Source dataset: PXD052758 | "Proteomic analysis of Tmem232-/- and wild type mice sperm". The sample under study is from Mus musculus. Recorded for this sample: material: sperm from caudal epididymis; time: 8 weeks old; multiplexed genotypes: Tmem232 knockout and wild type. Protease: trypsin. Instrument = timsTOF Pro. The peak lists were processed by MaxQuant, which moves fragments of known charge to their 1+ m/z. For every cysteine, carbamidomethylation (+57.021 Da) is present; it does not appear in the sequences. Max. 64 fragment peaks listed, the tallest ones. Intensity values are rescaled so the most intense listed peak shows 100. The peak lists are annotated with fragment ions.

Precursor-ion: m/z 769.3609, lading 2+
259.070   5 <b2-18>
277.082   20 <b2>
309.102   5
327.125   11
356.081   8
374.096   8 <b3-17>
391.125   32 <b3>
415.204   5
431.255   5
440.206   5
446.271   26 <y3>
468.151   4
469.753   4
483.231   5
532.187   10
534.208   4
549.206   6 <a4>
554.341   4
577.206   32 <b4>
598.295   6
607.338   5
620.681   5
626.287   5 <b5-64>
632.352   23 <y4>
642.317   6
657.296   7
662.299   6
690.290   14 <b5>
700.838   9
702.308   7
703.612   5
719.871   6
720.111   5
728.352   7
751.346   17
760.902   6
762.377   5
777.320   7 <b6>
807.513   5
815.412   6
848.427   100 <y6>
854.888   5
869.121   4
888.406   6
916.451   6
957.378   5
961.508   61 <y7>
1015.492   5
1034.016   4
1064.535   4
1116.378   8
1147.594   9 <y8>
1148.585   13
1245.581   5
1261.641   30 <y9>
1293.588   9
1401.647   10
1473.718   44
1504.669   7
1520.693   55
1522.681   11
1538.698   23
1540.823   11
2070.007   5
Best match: M(ox)ENWLSEWWLK (confidence 99%)
Molecular formula: C73H100N16O19S | Calculated monoisotopic mass: 1536.7071 Da | Precursor error: +0.1 ppm | Share of listed intensity explained: 47% | Bonds covered: 7 of 10 | Protein match: Carnitine O-acetyltransferase (Crat, P47934) | Protein positions: 94-104 | Taxon: Mus musculus | Order not fixed by the main ion series: M1-E2, W9-K11